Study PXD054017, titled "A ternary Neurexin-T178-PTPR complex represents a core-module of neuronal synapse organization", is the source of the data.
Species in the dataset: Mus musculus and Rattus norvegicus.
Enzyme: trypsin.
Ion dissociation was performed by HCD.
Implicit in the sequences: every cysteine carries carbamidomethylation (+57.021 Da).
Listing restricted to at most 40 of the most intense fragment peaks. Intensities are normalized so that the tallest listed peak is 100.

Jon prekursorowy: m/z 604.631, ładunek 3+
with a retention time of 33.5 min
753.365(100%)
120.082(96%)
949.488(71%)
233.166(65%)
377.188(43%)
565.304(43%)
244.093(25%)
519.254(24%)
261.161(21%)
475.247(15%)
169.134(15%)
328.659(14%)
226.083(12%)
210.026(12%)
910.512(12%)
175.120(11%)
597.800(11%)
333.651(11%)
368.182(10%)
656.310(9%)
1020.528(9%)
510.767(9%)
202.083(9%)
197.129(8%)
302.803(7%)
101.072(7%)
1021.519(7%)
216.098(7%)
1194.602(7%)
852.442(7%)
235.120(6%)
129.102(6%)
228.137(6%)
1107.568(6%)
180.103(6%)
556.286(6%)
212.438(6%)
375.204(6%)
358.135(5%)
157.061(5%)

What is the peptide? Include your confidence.
- FLNENSSAPVPHGESAR, probability 99%

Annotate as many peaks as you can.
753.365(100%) y7
120.082(96%) Imm-F
949.488(71%) y9
233.166(65%) a2
377.188(43%) y7 2+
565.304(43%) none
244.093(25%) NE internal
519.254(24%) y5
261.161(21%) b2
475.247(15%) y9 2+
169.134(15%) PV-CO internal
328.659(14%) y6 2+
226.083(12%) NE-H2O internal
210.026(12%) none
910.512(12%) none
175.120(11%) y1
597.800(11%) y12 2+
333.651(11%) none
368.182(10%) y7-H2O 2+
656.310(9%) y6
1020.528(9%) y10
510.767(9%) y10 2+
202.083(9%) NS internal
197.129(8%) PV internal
302.803(7%) none
101.072(7%) none
1021.519(7%) none
216.098(7%) NE-CO internal
1194.602(7%) y12
852.442(7%) y8
235.120(6%) PH internal
129.102(6%) none
228.137(6%) LN internal
1107.568(6%) y11
180.103(6%) none
556.286(6%) none
212.438(6%) none
375.204(6%) b3
358.135(5%) NEN internal
157.061(5%) none

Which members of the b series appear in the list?
b2 and b3.

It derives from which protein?
Kinase D-interacting substrate of 220 kDa (Kidins220, Q9EQG6, Rattus norvegicus), residues 1282 to 1298.